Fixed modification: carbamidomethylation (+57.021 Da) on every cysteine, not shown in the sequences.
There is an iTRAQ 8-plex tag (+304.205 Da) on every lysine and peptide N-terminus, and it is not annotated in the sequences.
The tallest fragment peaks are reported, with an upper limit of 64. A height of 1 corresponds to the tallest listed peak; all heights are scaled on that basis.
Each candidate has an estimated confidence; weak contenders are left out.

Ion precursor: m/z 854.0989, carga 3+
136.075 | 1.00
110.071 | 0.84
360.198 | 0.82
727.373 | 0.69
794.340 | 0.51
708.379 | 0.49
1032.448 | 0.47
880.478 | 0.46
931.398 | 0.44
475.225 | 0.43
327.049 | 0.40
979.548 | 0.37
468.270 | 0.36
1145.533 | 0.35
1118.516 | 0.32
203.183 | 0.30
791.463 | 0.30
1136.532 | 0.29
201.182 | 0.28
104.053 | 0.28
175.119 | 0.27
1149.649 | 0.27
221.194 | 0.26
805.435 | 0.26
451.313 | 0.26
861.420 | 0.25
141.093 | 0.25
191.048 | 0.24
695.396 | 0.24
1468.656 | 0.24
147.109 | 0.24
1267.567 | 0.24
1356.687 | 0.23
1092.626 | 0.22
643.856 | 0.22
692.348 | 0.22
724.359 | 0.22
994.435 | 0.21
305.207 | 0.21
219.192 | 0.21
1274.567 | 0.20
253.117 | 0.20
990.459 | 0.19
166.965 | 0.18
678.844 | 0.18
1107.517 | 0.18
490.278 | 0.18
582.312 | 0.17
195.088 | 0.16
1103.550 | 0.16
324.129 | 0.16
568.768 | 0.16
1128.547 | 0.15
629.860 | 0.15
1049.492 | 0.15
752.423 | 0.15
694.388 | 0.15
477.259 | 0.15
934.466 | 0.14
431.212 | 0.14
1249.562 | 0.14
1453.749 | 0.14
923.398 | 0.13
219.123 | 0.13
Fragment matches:
m/z 175.119: y1 +R
m/z 360.198: y3 +QG
m/z 475.225: y4 +D
m/z 794.340: y7 +GFD
m/z 931.398: y8 +H
m/z 1032.448: y9 +T
m/z 1145.533: y10 +I
m/z 1274.567: y11 +E
m/z 1468.656: y13 +GH
m/z 468.270: b1 +Y
m/z 582.312: b3 +GG
m/z 695.396: b4 +I
m/z 752.423: b5 +G
m/z 880.478: b6 +Q
m/z 979.548: b7 +V
m/z 1092.626: b8 +I
m/z 1149.649: b9 +G
m/z 643.856: b10²⁺ +H
m/z 708.379: b11²⁺ +E
m/z 195.088: int(GH)
m/z 324.129: int(GHE)
m/z 110.071: Imm-H
m/z 136.075: Imm-Y
Proposed peptide: YGGIGQVIGHEITHGFDDQGR
Match confidence: 99%
Other candidates: none
Mods: only the fixed ones
Monoisotopic mass: 2559.2773 Da
Mass error: -0.9 ppm
Protein match: Endothelin-converting enzyme 1 (C7M84_021305, A0A3R7LPK0)
Position in protein: 626-646
Precursor neutral mass: 2559.275 Da
Termini: one end was not made by the enzyme
Order not fixed by the main ion series: G15-D17, Q19-G20

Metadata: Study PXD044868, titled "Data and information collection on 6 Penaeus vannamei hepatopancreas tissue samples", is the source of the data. Sample origin: Penaeus vannamei. Experimental condition: material: hepatopancreas; treatment: white spot syndrome virus infection; time: 12 h post infection. The proteins had been digested by trypsin. The data come from Q Exactive HF.